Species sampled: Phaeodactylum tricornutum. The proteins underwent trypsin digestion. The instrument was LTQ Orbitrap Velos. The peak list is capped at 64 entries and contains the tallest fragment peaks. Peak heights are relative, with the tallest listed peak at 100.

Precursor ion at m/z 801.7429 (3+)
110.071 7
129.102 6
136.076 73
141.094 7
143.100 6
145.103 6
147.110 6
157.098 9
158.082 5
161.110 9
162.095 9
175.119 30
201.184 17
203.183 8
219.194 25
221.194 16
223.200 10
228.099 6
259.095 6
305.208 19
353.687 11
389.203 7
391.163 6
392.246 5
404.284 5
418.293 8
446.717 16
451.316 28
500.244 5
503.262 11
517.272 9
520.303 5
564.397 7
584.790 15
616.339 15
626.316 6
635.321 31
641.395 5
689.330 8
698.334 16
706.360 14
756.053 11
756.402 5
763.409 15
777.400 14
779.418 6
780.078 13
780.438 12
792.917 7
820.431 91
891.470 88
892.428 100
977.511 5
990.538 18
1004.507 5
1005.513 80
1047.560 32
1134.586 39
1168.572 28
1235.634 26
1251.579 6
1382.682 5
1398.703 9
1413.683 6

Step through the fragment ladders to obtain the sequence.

The uncharged mass of the precursor at m/z 801.7429 (3+) is 2402.207 Da.

y series, C-terminal residue first, counted from water plus a proton (19.018):
y1 175.119: +156.101 = R
y 517.272: +342.153 = a gap (residues unknown)
y 616.339: +99.067 = V
y 763.409: +147.070 = F
y 820.431: +57.022 = G
y 891.470: +71.039 = A
y 990.538: +99.068 = V
y 1047.560: +57.022 = G
y 1134.586: +87.026 = S
y 1235.634: +101.048 = T
y 1398.703: +163.069 = Y
The last y ion falls 1004.51 short of MH+, which corresponds to a gap (residues unknown)

Here is the b series, read from the N-terminus and starting from a proton (1.007):
b1 392.246: +391.239 = S with the terminal +304.21
b2 520.303: +128.057 = Q
b3 635.321: +115.018 = D
b4 706.360: +71.039 = A
b5 777.400: +71.040 = A
b6 892.428: +115.028 = D
b7 1005.513: +113.085 = L/I
b8 1168.572: +163.059 = Y
b 1413.683: +245.111 = a gap (residues unknown)

Together the steps give (+304.21)-SQDAADLYTSGVAGFV(342.153 Da)R, with each open stretch written as its mass. Leu and Ile weigh the same, so both are written L.

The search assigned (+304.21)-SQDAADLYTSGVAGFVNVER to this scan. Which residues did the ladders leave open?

NVE accounts for the 342.153 gap (calc. 342.154).
The peptide's calculated mass is 2402.202 Da.

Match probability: 0.99
Fragment assignments: {"y1": 175.119, "y4": 517.272, "y5": 616.339, "y6": 763.409, "y7": 820.431, "y8": 891.470, "y9": 990.538, "y10": 1047.560, "y11": 1134.586, "y12": 1235.634, "y13": 1398.703, "y14++": 756.402, "b1": 392.246, "b2": 520.303, "b3": 635.321, "b4": 706.360, "b5": 777.400, "b6": 892.428, "b7": 1005.513, "b8": 1168.572, "b11": 1413.683, "y4-NH3": 500.244, "b4-NH3": 689.330, "internal GV-CO": 129.102, "internal GV": 157.098, "imm(Y)": 136.076}